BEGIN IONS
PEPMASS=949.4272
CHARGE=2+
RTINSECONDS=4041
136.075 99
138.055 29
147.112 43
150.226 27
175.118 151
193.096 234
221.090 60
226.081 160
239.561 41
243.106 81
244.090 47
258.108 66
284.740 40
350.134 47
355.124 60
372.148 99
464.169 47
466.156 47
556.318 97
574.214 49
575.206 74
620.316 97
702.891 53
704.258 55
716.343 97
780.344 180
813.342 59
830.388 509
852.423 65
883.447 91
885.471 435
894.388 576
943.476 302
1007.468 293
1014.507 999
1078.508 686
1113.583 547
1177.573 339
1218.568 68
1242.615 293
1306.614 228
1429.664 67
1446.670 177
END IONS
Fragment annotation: imm Y 136.08 | y1 175.12 | a2 193.10 | b2 221.09 | internal EN-H2O 226.08 | internal NQ 243.11 | internal EN 244.09 | internal QE 258.11 | b3 350.13 | internal ENQ 372.15 | b4 464.17 | y5-CH4SO 556.32 | b5-NH3 575.21 | y5 620.32 | y6-CH4SO 716.34 | y6 780.34 | y7-CH4SO 830.39 | y7 894.39 | y8-CH4SO 943.48 | y8 1007.47 | y9-CH4SO 1014.51 | y9 1078.51 | y10-CH4SO 1113.58 | y10 1177.57 | y11-CH4SO 1242.62 | y11 1306.61
Assignment: GYENQEVALNC(cam)GQM(ox)LR (99%)
Share of listed intensity explained: 82%; Neutral mass: 1896.840 Da

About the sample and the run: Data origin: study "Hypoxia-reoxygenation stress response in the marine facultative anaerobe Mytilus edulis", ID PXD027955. The sample was taken from Mytilus edulis. The sample: material: digestive gland mitochondria; extract: phosphoprotein enrichment; treatment: normoxic control. Proteolysis: trypsin. The mass spectrometer was Q Exactive.